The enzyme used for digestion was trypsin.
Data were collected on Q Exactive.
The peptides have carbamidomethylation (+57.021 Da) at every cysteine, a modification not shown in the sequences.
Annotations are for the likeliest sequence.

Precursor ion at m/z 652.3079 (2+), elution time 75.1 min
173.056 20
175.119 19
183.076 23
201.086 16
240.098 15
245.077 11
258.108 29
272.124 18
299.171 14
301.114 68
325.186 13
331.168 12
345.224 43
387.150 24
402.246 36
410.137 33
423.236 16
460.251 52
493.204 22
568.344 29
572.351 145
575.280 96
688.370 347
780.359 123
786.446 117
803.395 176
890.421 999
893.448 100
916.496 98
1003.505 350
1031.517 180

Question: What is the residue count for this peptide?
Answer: Its length is 11 residues.

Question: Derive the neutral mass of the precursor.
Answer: Neutral mass: 1302.601 Da; formula: (m/z − 1.00728) × 2.

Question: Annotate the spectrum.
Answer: 175.12 [y1], 345.22 [y3], 460.25 [y4], 575.28 [y5], 803.40 [y7], 890.42 [y8], 1003.51 [y9], 173.06 [b1], 301.11 [b2]

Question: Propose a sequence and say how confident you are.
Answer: (+43.01)-EQISDIDDAVR
How sure: good

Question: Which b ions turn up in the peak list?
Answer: b1 and b2.

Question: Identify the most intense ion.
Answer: m/z 890.421 corresponds to y8, i.e. the last 8 residues (SDIDDAVR), charge 1+.

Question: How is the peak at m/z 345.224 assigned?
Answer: The peak at m/z 345.224 is the ion y3, which here means the last 3 residues (AVR), charge 1+.

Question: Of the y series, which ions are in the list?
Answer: y1, y3, y4, y5, y7, y8 and y9.